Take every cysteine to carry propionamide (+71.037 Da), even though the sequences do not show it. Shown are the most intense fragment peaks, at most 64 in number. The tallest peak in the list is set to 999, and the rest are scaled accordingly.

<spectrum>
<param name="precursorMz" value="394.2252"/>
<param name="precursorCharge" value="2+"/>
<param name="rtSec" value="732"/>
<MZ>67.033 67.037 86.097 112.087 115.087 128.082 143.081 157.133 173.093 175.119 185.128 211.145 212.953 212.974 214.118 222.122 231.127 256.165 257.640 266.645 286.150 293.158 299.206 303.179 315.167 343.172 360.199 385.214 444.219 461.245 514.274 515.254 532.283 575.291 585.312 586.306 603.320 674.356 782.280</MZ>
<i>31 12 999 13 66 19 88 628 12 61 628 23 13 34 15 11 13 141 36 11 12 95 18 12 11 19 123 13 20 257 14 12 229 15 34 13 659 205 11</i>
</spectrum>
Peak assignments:
y1 175.119
y2 303.179
y3 360.199
y4 461.245
y4++ 231.127
y5 532.283
y5++ 266.645
y6 603.320
y7 674.356
b2 185.128
b3 256.165
y2-NH3 286.150
y3-NH3 343.172
y4-NH3 444.219
y4-H2O++ 222.122
y5-H2O 514.274
y5-NH3 515.254
y5-H2O++ 257.640
y6-H2O 585.312
y6-H2O++ 293.158
a2 157.133
prec-H2O++ 385.214
int(AA-CO) 115.087
int(AA) 143.081
int(AT) 173.093
int(AAA) 214.118
int(AAAT) 315.167
L/I immonium 86.097
R-NH3 immonium 112.087
Possible identities:
- LAAATGQR, 0.99
PTMs: none; Mass error: +1.3 ppm; Explained intensity: 96%; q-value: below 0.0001; Protein match: Peroxisomal 2,4-dienoyl-CoA reductase [(3E)-enoyl-CoA-producing] (DECR2, Q3ZBW6); Protein's organism: Bos taurus; Observed mass: 786.436 Da; Order taken from the database: none

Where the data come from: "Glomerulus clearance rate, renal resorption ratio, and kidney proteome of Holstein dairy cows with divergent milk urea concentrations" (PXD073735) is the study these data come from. The sample originates from Bos taurus. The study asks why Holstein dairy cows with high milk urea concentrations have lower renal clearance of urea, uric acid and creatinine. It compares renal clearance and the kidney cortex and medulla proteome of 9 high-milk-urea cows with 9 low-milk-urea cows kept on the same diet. Conditions of this sample: strain: German Holstein; material: kidney cortex and medulla; medium: total mixed ration, 15% crude protein. Digestion: trypsin. Spectrometer: Q Exactive HF.